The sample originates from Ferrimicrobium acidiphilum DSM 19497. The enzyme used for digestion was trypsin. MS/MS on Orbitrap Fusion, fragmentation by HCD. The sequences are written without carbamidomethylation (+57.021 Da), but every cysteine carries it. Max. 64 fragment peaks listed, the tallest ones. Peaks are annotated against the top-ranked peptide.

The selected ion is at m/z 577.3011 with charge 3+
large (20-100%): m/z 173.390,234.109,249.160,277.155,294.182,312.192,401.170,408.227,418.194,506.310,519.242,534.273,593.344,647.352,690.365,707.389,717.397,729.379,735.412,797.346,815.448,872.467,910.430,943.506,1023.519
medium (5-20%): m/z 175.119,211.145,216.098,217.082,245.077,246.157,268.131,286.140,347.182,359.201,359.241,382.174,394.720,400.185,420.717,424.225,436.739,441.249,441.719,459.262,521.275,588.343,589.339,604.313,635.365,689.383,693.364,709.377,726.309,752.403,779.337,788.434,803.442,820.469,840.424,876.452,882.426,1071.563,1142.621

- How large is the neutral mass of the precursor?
  It is 1728.881 Da, since (m/z − 1.00728) × 3 gives that value.

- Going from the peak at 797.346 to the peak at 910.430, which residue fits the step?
  The spacing comes out at 113.084. That corresponds to leucine or isoleucine (L/I), residue mass 113.084.

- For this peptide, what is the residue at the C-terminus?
  Arginine, i.e. R.

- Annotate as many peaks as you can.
  y1 (175.119); y2 (246.157); y3 (359.241); y4 (506.310); y5 (593.344); y6 (707.389); y7 (820.469); b2 (245.077); b7 (726.309); b8 (797.346); b9 (910.430); b10 (1023.519); y6-H2O (689.383); y6-NH3 (690.365); y7-NH3 (803.442); b8-H2O (779.337); a2 (217.082); int(GSA) (216.098)

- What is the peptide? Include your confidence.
  DELSHGSALLNSFLAR
Probability correct: 99%
Other possibilities: none in contention

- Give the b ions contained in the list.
  b2, b7, b8, b9 and b10.